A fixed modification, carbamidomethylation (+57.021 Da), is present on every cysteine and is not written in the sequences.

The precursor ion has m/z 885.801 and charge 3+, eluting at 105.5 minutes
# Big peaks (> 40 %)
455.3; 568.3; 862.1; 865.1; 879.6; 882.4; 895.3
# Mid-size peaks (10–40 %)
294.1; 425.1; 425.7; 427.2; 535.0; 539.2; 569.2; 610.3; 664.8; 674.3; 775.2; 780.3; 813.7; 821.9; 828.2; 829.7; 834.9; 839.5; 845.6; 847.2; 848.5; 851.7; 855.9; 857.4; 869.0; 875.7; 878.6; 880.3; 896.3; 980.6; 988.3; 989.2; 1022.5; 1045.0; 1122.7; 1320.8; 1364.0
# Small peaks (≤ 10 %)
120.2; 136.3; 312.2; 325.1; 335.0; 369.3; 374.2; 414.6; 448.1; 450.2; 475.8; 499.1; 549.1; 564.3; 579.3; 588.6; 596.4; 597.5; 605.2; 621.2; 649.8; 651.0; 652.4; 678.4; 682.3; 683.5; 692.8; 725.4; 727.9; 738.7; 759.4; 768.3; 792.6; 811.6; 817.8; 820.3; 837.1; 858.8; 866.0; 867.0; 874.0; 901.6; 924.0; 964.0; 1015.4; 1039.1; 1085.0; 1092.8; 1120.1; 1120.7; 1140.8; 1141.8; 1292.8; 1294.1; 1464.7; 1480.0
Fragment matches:
- y2 +HR, 312.2
- y9, 1120.7
- y15^2, 817.8
- y17^2 +PG, 895.3
- y18^2 +W, 988.3
- y19^2 +L, 1045.0
- b4, 455.3
- b5 +L, 568.3
- b15^2, 768.3
- y2-18, 294.1
- b15-18^2, 759.4
- a4, 427.2
- a7, 839.5
- y10^2 or b11^2, 596.4
- y12^2 or b13^2, 682.3
- imm(F), 120.2
- b5 13C, 569.2
Peptide call: [Gln->pyro-Glu]-QPVFLLWPGAVTATAPIEGFQHHR (highly likely)
PTMs: cyclisation to pyroglutamate on the N-terminus | Molecular formula: C126H183N33O31 | Calculated monoisotopic mass: 2654.3758 Da | Backbone bonds with an ion: 7 of 23 | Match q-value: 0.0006 | Order taken from the database: Q1-F4, P8-G9, A10-A15, P16-H22, H23-R24

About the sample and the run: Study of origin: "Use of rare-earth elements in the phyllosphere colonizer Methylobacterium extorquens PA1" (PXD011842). The material is from Methylorubrum extorquens PA1. enzyme=trypsin. Acquisition: HCD on Orbitrap Fusion. Expect fragment mass errors of up to 0.5 m/z.